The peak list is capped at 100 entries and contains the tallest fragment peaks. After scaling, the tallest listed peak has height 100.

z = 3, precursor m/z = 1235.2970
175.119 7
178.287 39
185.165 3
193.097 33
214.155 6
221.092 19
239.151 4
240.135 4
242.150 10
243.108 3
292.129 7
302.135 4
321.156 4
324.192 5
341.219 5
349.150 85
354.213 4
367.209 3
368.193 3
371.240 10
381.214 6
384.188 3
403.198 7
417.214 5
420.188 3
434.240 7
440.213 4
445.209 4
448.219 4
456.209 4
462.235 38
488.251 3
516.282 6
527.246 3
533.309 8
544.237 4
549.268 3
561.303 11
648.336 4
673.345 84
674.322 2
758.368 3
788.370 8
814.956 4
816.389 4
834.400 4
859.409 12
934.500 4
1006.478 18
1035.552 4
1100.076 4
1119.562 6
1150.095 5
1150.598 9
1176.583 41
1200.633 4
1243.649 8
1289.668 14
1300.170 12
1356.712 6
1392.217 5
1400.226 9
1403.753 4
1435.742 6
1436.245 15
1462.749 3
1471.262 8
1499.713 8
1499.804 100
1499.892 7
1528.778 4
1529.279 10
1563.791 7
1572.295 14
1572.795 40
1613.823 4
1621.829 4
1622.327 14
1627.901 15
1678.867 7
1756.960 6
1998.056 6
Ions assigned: y_1 +R (175.119), y_3 +PV (371.240), y_6 +GNM (673.345), y_7 +D (788.370), y_8 +A (859.409), y_9 +F (1006.478), y_10 +L (1119.562), y_11 +G (1176.583), y_12 +L (1289.668), y_14 +PL (1499.804), y_15 +K (1627.901), y_18 +NQQ (1998.056), y_21(2+) +TEA (1150.095), y_24(2+) +NSV (1300.170), y_25(2+) +L (1356.712), y_26(2+) +S (1400.226), y_27(2+) +A (1435.742), y_28(2+) +A (1471.262), y_29(2+) +D (1528.778), y_30(2+) +S (1572.295), y_31(2+) +V (1621.829), b_2 +GY (221.092), b_3 +Q (349.150), b_4 +L (462.235), b_5 +V (561.303), b_6 +S (648.336), b_8 +DA (834.400), y_3-17 (354.213), y_28-17(2+) (1462.749), y_30-17(2+) (1563.791), b_4-17 (445.209), b_8-18 (816.389), a_2 (193.097), a_3 (321.156), a_4 (434.240), a_5 (533.309), QL-28 internal (214.155), QL internal (242.150), NQ internal (243.108), YQ internal (292.129), VSD internal (302.135), QLV internal (341.219), y_21(2+) M+1 (1150.598), y_27(2+) M+1 (1436.245), y_29(2+) M+1 (1529.279), y_30(2+) M+1 (1572.795), y_31(2+) M+1 (1622.327)
Proposed sequence: GYQLVSDAASLNSVTEANQQKPLLGLFADGNMPVR
Confidence in the match: high
Modified residues: none | Molecular formula: C161H259N45O53S | Mass error: +0.4 ppm | Matched intensity: 80% | Residues the ladder does not order: G1-Y2, N12-V14, T15-A17, N18-Q20, P22-L23, G30-M32, P33-V34

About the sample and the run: The sample was obtained from Escherichia coli. The sample: run type: fraction series; strain: K12; material: affinity pull-down eluate from cell lysate; genotype: SPA-tagged nusG; treatment: anti-FLAG pull-down, bait NusG; extract: sulfo-SDA crosslinked tryptic peptides, peptide size exclusion fraction; fraction: SEC fraction 06. Digestion enzyme: trypsin. The spectra were recorded on Orbitrap Fusion Lumos.